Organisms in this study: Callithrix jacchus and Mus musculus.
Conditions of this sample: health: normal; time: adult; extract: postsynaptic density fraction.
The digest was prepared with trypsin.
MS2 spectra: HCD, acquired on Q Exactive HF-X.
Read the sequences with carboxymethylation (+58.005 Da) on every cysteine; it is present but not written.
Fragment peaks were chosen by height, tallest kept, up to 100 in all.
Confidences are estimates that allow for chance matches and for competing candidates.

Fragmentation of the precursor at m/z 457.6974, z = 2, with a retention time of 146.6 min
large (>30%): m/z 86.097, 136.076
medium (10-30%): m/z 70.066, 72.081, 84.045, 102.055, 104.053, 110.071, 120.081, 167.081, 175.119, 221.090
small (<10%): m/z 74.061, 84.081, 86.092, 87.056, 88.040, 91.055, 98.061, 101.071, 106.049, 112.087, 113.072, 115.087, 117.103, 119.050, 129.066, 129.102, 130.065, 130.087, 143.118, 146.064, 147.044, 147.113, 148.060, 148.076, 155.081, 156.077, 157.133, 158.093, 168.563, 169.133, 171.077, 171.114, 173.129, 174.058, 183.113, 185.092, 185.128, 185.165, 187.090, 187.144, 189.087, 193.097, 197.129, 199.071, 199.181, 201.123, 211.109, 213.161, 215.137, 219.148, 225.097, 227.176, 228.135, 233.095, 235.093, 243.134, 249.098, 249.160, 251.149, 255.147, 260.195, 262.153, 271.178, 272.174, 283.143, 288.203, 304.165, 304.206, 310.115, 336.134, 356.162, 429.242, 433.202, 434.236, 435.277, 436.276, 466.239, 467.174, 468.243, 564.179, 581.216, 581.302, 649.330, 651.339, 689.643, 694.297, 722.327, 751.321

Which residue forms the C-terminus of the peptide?
R, arginine.

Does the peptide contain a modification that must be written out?
No modifications to list.

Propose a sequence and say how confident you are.
YGLNMCR (very strong, 99%)

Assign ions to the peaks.
mz,ion
86.10,imm(L/I)
87.06,imm(N)
104.05,imm(M)
112.09,imm(R-NH3)
136.08,imm(Y)
143.12,int. GL-CO
158.09,y1-NH3
171.11,int. GL
175.12,y1
193.10,a2
221.09,b2
228.14,int. LN
336.13,y2
467.17,y3
581.22,y4
694.30,y5
751.32,y6

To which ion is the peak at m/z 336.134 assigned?
m/z 336.134 is assigned as y2, that is, the last 2 residues (CR), charge 1+.

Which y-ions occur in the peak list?
y1, y2, y3, y4, y5 and y6.

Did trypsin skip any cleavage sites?
Missed sites: 0.